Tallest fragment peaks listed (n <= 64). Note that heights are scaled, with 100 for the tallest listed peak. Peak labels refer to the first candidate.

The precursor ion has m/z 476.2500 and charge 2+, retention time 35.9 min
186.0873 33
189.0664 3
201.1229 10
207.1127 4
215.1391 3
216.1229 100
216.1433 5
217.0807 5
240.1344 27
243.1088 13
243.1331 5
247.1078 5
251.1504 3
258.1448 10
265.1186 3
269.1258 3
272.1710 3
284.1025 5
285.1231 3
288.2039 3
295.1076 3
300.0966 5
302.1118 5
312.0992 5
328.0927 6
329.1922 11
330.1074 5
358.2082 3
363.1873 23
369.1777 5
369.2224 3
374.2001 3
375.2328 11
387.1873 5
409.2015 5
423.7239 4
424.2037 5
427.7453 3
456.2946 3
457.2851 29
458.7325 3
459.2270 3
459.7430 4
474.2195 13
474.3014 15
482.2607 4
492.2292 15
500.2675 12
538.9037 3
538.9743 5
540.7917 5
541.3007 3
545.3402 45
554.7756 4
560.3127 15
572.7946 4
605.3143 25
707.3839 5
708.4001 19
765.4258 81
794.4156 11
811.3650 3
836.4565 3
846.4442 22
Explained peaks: y2 288.20; y3 375.23; y4 474.30; y5 545.34; y6 708.40; y7 765.43; y8 836.46; y3-NH3 358.21; y4-H2O 456.29; AVS-H2O internal 240.13; AVS internal 258.14
Proposed sequence: N[Deamidated]AGYAVSLR
Estimated probability: 60%
Also possible: NAGYAVSLR as its M+1 isotope - 40%
Source protein: Synaptojanin-2-binding protein (SYNJ2BP, P57105)

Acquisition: Sample from Homo sapiens. Sample conditions: material: exosomes (extracellular vesicles) from AML blasts; clinical group: acute myeloid leukemia; method: LC-MS/MS, Q Exactive. The enzyme used for digestion was trypsin. Spectra were acquired by HCD fragmentation.